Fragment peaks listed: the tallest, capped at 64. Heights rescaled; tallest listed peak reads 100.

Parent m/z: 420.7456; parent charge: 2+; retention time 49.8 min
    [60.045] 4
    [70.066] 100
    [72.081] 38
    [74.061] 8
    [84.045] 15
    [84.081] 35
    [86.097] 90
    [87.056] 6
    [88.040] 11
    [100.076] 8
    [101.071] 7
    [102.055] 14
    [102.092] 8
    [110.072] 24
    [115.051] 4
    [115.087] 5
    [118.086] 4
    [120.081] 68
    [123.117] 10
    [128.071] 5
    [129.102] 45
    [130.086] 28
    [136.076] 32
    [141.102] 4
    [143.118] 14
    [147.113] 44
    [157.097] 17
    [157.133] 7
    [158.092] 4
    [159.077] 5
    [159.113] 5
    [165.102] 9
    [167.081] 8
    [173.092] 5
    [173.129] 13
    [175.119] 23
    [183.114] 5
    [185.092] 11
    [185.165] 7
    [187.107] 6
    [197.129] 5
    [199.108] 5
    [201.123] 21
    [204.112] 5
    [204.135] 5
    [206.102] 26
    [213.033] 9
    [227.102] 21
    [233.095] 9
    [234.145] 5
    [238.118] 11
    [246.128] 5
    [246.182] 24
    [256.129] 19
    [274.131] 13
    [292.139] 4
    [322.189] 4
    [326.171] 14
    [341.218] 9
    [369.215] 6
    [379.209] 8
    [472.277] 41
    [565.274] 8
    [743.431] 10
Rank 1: PSAIPEVK
Conf.: 99%
Modified residues: none; Formula: C38H65N9O12; Calculated mass: 839.4753 Da; Error: +1.6 ppm; Matched intensity: 59%; Bonds covered: 6 of 7; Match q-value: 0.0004; From protein: 26S proteasome non-ATPase regulatory subunit 2 (rpn-1, Q9GZH5); Protein positions: 506-513; Organism: Caenorhabditis elegans
Ion assignments:
m/z 147.113: y1
m/z 246.182: y2
m/z 472.277: y4
m/z 743.431: y7
m/z 185.092: b2
m/z 256.129: b3
m/z 369.215: b4
m/z 129.102: y1-18
m/z 130.086: y1-17
m/z 167.081: b2-18
m/z 238.118: b3-18
m/z 157.097: a2
m/z 341.218: a4
m/z 159.077: int. SA
m/z 199.108: int. PE-28
m/z 227.102: int. PE
m/z 326.171: int. PEV
m/z 60.045: S immonium
m/z 70.066: P immonium
m/z 72.081: V immonium
m/z 84.045: E-18 immonium
m/z 84.081: K-17 immonium
m/z 86.097: L/I immonium
m/z 102.055: E immonium

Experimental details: Species listed for the study: Caenorhabditis elegans and Homo sapiens. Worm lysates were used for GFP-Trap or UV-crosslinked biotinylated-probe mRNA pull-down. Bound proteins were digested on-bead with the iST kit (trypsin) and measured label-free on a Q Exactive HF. The digestion used trypsin. Fragment spectra were generated by HCD and measured on Q Exactive HF.